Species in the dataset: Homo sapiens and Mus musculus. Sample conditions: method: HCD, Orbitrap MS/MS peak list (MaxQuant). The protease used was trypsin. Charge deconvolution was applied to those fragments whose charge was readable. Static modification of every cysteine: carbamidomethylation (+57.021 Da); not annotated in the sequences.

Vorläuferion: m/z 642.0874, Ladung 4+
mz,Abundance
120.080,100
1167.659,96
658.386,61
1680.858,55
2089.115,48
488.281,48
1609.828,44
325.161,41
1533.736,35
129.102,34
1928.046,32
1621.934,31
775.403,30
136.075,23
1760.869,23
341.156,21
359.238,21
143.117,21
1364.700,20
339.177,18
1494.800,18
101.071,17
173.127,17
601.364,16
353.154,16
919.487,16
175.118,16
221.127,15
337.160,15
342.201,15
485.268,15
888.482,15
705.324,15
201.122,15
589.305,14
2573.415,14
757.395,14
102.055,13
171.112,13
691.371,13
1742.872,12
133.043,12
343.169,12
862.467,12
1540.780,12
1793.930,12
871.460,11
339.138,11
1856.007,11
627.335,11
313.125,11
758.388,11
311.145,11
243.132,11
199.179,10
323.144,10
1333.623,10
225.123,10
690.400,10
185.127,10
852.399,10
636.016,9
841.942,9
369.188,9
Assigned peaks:
E immonium: 102.055
F immonium: 120.080
C(cam) immonium: 133.043
Y immonium: 136.075
y(1): 175.118
a(2): 221.127
y(3): 359.238
y(4): 488.281
y(5): 601.364
y(6): 658.386
y(8): 862.467
y(9): 919.487
b(14): 1533.736
b(17)-18: 1742.872
b(17): 1760.869
Plausible peptides:
* TFCPAHKSYIITGGLGGFGLELAR - high
Mods: only the fixed ones
Calculated mass: 2564.3210 Da
Precursor mass error: -0.2 ppm
Share of listed intensity explained: 31%
Protein match: Fatty acid synthase (Fasn, P19096)
Species: Mus musculus
Observed mass: 2564.320 Da
Order taken from the database: T1-G14, L22-A23